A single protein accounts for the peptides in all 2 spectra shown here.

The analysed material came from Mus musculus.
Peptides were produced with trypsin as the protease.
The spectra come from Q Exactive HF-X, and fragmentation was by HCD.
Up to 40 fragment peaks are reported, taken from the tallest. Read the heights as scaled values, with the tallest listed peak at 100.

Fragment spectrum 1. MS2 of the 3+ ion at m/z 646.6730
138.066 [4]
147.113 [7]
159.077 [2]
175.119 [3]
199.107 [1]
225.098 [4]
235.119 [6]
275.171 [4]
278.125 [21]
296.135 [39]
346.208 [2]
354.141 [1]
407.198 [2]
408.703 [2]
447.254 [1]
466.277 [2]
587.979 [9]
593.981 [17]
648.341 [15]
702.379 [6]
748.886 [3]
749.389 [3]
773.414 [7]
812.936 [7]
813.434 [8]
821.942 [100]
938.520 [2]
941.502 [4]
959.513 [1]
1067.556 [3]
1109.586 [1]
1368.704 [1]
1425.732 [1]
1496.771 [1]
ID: SAHPTESLRKEPASTAGAK
Reliability: very high, 99%
Assignments:
ion	m/z
y1	147.113
y3	275.171
y4	346.208
y5	447.254
y8	702.379
y10	959.513
y15^2+	773.414
y16^2+	821.942
y17^3+	593.981
b2	159.077
b3	296.135
y10-H2O	941.502
y16-H2O^2+	812.936
y16-NH3^2+	813.434
b3-H2O	278.125
PT internal	199.107
HP internal	235.119

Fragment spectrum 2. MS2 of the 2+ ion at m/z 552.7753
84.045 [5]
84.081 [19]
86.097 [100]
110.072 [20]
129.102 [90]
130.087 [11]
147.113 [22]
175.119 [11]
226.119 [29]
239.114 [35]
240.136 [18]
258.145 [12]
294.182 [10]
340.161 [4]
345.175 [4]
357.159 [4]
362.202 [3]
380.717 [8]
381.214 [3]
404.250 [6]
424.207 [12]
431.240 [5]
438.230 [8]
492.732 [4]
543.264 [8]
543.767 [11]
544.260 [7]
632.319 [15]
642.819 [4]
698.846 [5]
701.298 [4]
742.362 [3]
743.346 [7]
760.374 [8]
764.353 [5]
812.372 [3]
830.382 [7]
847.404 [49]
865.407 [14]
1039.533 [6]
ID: SGISQNSHFK
Reliability: very high, 99%
Assignments:
ion	m/z
y1	147.113
y2	294.182
y3	431.240
y5	632.319
y6	760.374
y7	847.404
y7^2+	424.207
b3	258.145
b4	345.175
y1-H2O	129.102
y1-NH3	130.087
y6-H2O	742.362
y6-NH3	743.346
y7-NH3	830.382
b3-H2O	240.136
precursor-H2O^2+	543.767
precursor-NH3^2+	544.260
immonium Q-NH3	84.045
immonium K-NH3	84.081
immonium L/I	86.097
immonium H	110.072

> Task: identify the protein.
Breast cancer type 1 susceptibility protein homolog (Brca1, P48754).